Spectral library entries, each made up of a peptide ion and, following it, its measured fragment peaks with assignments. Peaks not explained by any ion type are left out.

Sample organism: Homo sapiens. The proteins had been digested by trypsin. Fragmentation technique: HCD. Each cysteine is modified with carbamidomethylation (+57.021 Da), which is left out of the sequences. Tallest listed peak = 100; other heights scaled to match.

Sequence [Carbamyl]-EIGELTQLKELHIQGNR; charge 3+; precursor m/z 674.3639
145.0608 38 a1
173.0558 100 b1
175.1192 44 y1
258.1439 7 a2
286.1398 19 b2
300.1569 22 int. IGE
346.1824 8 y3
474.2430 32 y4
587.3258 33 y5
659.8679 14 y11-NH3^2+
718.9019 20 y12^2+
724.3827 36 y6
837.4641 23 y7
868.4775 32 y15^2+
925.0215 6 y16^2+
966.5109 34 y8
1094.6132 33 y9
1207.6902 8 y10
1335.7506 7 y11
How sure: 99%

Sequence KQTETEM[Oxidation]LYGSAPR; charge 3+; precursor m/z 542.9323
136.0757 27 imm(Y)
325.6670 6 y6^2+
343.2093 3 y3
423.6876 20 b7-H2O^2+
430.2425 7 y4
432.6927 6 b7^2+
433.1942 6 b7^2+ M+1
487.2620 100 y5
520.2430 4 y9^2+
521.5997 7 prec-CH4SO^3+
650.3237 53 y6
717.3442 7 b6
763.4094 21 y7
864.3810 20 b7
977.4623 22 b8
How sure: 99%